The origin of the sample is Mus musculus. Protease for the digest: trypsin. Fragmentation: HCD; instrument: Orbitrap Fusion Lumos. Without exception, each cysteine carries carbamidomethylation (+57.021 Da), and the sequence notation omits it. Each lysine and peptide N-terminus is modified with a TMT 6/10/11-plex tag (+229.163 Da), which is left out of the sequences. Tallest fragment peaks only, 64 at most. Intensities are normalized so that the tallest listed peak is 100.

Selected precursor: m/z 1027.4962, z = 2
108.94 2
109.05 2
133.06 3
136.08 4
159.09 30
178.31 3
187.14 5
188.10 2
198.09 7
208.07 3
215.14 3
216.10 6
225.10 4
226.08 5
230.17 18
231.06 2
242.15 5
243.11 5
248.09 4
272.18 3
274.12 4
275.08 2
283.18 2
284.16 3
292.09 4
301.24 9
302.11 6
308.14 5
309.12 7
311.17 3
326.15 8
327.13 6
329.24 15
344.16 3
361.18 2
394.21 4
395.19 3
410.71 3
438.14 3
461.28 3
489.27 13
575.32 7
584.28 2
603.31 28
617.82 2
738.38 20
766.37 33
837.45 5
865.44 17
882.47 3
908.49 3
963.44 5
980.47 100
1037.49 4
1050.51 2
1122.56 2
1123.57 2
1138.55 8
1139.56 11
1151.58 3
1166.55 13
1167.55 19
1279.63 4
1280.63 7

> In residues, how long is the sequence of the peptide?
It has 15 residues.

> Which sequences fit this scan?
#1 VCNYVDWIQNTIADN, firm

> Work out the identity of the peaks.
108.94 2 unassigned
109.05 2 unassigned
133.06 3 y1
136.08 4 immonium Y
159.09 30 immonium W
178.31 3 unassigned
187.14 5 int TI-28
188.10 2 int NT-28
198.09 7 int NT-18
208.07 3 unassigned
215.14 3 int TI
216.10 6 int NT
225.10 4 unassigned
226.08 5 unassigned
230.17 18 tag ion
231.06 2 y2-17
242.15 5 int IQ
243.11 5 int QN
248.09 4 y2
272.18 3 unassigned
274.12 4 int DW-28
275.08 2 int CN
283.18 2 unassigned
284.16 3 unassigned
292.09 4 unassigned
301.24 9 a1
302.11 6 int DW
308.14 5 unassigned
309.12 7 unassigned
311.17 3 unassigned
326.15 8 int QNT-18
327.13 6 unassigned
329.24 15 b1
344.16 3 int QNT
361.18 2 unassigned
394.21 4 unassigned
395.19 3 unassigned
410.71 3 unassigned
438.14 3 int CNY
461.28 3 a2
489.27 13 b2
575.32 7 a3
584.28 2 unassigned
603.31 28 b3
617.82 2 unassigned
738.38 20 a4
766.37 33 b4
837.45 5 a5
865.44 17 b5
882.47 3 unassigned
908.49 3 unassigned
963.44 5 b6-17
980.47 100 b6
1037.49 4 unassigned
1050.51 2 unassigned
1122.56 2 unassigned
1123.57 2 unassigned
1138.55 8 a7
1139.56 11 a7 13C
1151.58 3 unassigned
1166.55 13 b7
1167.55 19 b7 13C
1279.63 4 b8
1280.63 7 unassigned

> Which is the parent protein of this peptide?
Anionic trypsin-2 (Prss2, P07146), residues 232 to 246.

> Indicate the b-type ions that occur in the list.
b1, b2, b3, b4, b5, b6, b7 and b8.

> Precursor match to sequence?
By calculation the m/z is 1027.4962, which means an error of 0.0 ppm.

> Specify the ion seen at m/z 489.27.
mz=489.27; ion=b2; description=the first 2 residues (VC), charge 1+